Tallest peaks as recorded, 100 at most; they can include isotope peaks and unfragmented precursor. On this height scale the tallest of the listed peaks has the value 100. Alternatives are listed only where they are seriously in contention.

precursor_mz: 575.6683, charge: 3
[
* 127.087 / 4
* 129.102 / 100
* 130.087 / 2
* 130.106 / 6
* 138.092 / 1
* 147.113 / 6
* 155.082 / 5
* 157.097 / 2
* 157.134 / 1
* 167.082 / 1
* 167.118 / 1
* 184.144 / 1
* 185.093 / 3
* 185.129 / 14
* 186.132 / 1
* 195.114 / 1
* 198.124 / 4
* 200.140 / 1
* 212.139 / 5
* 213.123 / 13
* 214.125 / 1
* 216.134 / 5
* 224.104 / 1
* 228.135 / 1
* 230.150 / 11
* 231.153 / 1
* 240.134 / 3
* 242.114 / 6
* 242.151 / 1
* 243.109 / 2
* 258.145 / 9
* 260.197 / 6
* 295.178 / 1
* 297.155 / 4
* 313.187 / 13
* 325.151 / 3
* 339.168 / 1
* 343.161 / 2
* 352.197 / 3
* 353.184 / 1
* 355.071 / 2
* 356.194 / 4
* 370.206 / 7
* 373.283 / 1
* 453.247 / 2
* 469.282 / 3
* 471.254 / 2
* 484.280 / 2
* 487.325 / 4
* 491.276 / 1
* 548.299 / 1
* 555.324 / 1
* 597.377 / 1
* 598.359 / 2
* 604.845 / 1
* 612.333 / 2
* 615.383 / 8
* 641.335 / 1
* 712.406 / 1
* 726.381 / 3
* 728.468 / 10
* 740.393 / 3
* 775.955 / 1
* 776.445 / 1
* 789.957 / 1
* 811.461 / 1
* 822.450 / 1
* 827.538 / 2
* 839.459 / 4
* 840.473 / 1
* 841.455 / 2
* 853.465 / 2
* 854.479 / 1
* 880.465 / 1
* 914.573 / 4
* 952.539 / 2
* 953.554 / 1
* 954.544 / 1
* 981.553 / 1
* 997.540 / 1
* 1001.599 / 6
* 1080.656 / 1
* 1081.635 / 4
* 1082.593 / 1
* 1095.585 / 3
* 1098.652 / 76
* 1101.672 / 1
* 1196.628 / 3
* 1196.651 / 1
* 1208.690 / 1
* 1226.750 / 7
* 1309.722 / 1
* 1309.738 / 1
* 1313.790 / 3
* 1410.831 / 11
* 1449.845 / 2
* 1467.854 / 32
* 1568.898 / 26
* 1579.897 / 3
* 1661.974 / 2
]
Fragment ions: 147.113 is y1, 260.197 is y2, 373.283 is y3, 487.325 is y4, 615.383 is y5, 728.468 is y6, 827.538 is y7, 914.573 is y8, 1001.599 is y9, 1098.652 is y10, 1226.750 is y11, 1313.790 is y12, 1410.831 is y13, 1467.854 is y14, 1568.898 is y15, 157.097 is b1, 258.145 is b2, 997.540 is b10, 130.087 is y1-NH3, 598.359 is y5-NH3, 1081.635 is y10-NH3, 1449.845 is y14-H2O, 775.955 is y15-H2O++, 776.445 is y15-NH3++, 240.134 is b2-H2O, 297.155 is b3-H2O, 129.102 is a1, 230.150 is a2, 127.087 is internal-GP-CO, 155.082 is internal-GP, 167.082 is internal-PS-H2O, 185.093 is internal-PS, 198.124 is internal-SK-H2O, 200.140 is internal-NI-CO, 216.134 is internal-SK, 224.104 is internal-GPS-H2O, 228.135 is internal-NI, 242.114 is internal-GPS, 242.151 is internal-IQ, 243.109 is internal-QN, 295.178 is internal-PSK-H2O, 313.187 is internal-PSK, 343.161 is internal-TGPS, 356.194 is internal-IQN, 370.206 is internal-GPSK, 484.280 is internal-PSSVI, 612.333 is internal-PSSVIQ, 130.106 is a1 isotope, 231.153 is a2 isotope
Possible sequences: {"(cam)-VTGPSKPSSVIQNIIK": "probable, 85%", "something else": "outside chance, 15%"}
Modified residues: carbamidomethylation on the N-terminus
Molecular formula: C76H133N21O24
Theoretical neutral mass: 1723.9832 Da
Mass error: -0.1 ppm
Intensity explained: 80%
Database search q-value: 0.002
Source protein: SprC (sprC, A1E5U3)
Organism: Flavobacterium johnsoniae
Neutral mass: 1723.983 Da
Residues the ladder does not order: none

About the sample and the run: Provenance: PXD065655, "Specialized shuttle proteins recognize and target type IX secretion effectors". Sample origin: Flavobacterium johnsoniae. The sample: strain: CJ1827 (streptomycin-resistant derivative of ATCC 17061); material: cell lysate; medium: Casitone Yeast Extract (CYE); extract: anti-GFP co-immunoprecipitation after DSSO cross-linking. Digested with trypsin. Instrument | Q Exactive Plus. Note that fragments of known charge are reported as if singly charged.